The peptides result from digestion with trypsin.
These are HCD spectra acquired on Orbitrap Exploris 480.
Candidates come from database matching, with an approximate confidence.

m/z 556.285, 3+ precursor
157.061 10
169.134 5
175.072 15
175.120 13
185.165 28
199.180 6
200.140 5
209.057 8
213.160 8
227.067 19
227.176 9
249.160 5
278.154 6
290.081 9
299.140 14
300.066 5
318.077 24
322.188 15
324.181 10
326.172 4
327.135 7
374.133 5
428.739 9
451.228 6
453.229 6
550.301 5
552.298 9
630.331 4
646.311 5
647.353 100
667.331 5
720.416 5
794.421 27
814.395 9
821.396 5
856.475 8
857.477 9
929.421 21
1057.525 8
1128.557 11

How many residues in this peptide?
The peptide is 13 residues long.

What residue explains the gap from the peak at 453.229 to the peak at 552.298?
That is a gap of 99.069, so it matches valine (V) (residue mass 99.068).

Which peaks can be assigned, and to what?
y1 +R: 175.120
y3 +FM: 453.229
y4 +V: 552.298
y5 +D: 667.331
y6 +F: 814.395
y7 +D: 929.421
y8 +K: 1057.525
y9 +A: 1128.557
y10++ +Y: 646.311
b2 +VL: 213.160
b6-H2O: 720.416
a2: 185.165

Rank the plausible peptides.
VLYYAKDFDVFMR
Chance of being right: 90%
Runners-up: none in contention

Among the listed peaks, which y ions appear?
y1, y3, y4, y5, y6, y7, y8, y9 and y10.

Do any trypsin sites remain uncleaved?
The enzyme failed to cut after K6, giving a count of 1.